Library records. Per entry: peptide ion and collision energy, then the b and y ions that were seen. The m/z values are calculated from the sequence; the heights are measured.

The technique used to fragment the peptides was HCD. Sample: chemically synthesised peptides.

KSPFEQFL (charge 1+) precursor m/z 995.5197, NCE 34
132.10:150 y1
216.13:125 b2
279.17:276 y2
313.19:46 b3
407.23:184 y3
460.26:121 b4
536.27:79 y4
717.36:257 b6
780.39:999 y6
864.43:219 b7
867.42:165 y7

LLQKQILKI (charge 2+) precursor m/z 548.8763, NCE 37
132.10:115 y1
227.18:425 b2
260.20:999 y2
306.20:26 b5++
355.23:500 b3
362.74:19 b6++
371.76:17 y6++
373.28:173 y3
435.79:108 y7++
483.33:642 b4
486.36:115 y4
492.33:219 y8++
611.39:977 b5
614.42:146 y5
724.47:599 b6
742.52:349 y6
837.56:153 b7
870.58:324 y7
983.66:128 y8

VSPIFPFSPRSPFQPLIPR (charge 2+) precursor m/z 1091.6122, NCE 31
175.12:391 y1
272.17:999 y2
284.16:138 b3
397.24:558 b4
544.31:392 b5
595.39:397 y5
654.38:215 y11++
819.96:434 y14++
893.49:490 y15++
967.57:407 y8
998.56:229 y17++
1054.60:227 y9
1587.83:206 b14
1911.05:217 b17

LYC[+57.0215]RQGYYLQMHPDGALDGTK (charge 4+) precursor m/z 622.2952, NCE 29
147.11:155 y1
277.15:74 b2
305.18:148 y3
437.22:85 y9++
471.22:31 b7++
505.75:100 y10++
571.27:32 y11++
635.30:75 y12++
661.35:117 y7
684.00:34 y18+++
691.84:224 y13++
721.35:39 b5
737.34:999 y19+++
773.37:291 y14++
776.38:91 y8
778.37:86 b6
791.70:732 y20+++
854.90:76 y15++
873.43:470 y9
941.43:85 b7
977.44:52 b16++
1010.49:64 y10
1104.49:60 b8

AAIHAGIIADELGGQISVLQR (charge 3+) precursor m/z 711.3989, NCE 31
143.08:9 b2
175.12:144 y1
256.17:6 b3
303.18:136 y2
317.69:8 b7++
374.23:33 b8++
393.22:89 b4
409.75:25 b9++
416.26:246 y3
464.26:119 b5
467.26:103 b10++
515.33:195 y4
521.28:132 b6
531.78:104 b11++
535.82:12 y10++
588.32:22 b12++
602.36:999 y5
616.84:28 b13++
634.37:383 b7
645.35:22 b14++
709.38:29 b15++
715.45:522 y6
747.45:325 b8
765.92:10 b16++
809.43:15 b17++
818.49:171 b9
843.50:116 y7
900.53:290 y8
915.51:13 b19++
933.52:291 b10
939.02:12 y18++
957.55:887 y9
1062.56:572 b11
1070.63:97 y10
1175.64:92 b12
1199.67:15 y11
1232.66:45 b13
1289.68:35 b14
1314.70:16 y12
1417.74:39 b15
1498.82:6 y14

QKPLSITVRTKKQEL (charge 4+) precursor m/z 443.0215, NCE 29
132.10:73 y1
257.16:9 b2
277.67:7 b5++
368.22:48 y9+++
389.20:21 y3
405.92:40 y10+++
434.27:123 b8++
434.93:28 y11+++
451.77:11 y7++
472.62:9 y12+++
501.31:135 y8++
504.98:205 y13+++
517.30:40 y4
546.66:31 b14+++
547.67:31 y14+++
551.83:999 y9++
554.33:32 b5
608.37:245 y10++
626.89:14 b11++
651.89:318 y11++
708.43:74 y12++
746.44:17 y6
756.96:139 y13++
902.54:9 y7
1102.66:9 y9
1302.77:8 y11

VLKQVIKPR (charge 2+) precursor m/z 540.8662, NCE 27
175.12:532 y1
213.16:191 b2
272.17:168 y2
400.27:799 y3
434.79:999 y7++
469.31:226 b4
491.33:268 y8++
513.35:448 y4
612.42:291 y5
740.48:714 y6
868.57:391 y7